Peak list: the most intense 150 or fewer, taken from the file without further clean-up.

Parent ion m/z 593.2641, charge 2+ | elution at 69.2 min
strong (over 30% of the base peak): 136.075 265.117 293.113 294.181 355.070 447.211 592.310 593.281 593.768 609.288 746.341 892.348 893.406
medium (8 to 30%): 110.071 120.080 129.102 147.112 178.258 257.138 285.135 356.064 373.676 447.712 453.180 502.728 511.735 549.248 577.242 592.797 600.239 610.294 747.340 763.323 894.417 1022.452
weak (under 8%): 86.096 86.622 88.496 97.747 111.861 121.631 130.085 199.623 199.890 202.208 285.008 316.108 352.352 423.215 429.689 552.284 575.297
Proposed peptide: YEFHGEEFK (confidence 99%)
Chemical formula: C56H72N12O17
Matched intensity: 62%
Bond coverage: 6 of 8
Observed mass: 1184.514 Da
Residues the ladder does not order: G5-E7
Identified fragments: y7 at 893.406, y5 at 609.288, a2 at 265.117, b2 at 293.113, y7++ at 447.211, y2 at 294.181, y6 at 746.341, imm Y at 136.075, b7 at 892.348, y1 at 147.112, y6++ at 373.676, y8-H2O++ at 502.728, y1-H2O at 129.102, y6 M+1 at 747.340, y7 M+1 at 894.417, a4 at 549.248, imm F at 120.080, y8++ at 511.735, internal FH-CO at 257.138, y5 M+1 at 610.294, internal FH at 285.135, imm H at 110.071, b4 at 577.242, y8 at 1022.452, y7++ M+1 at 447.712, y1-NH3 at 130.085

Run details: The sample: organism: Saccharomyces cerevisiae. Protease for the digest: trypsin. Fragmentation type: HCD.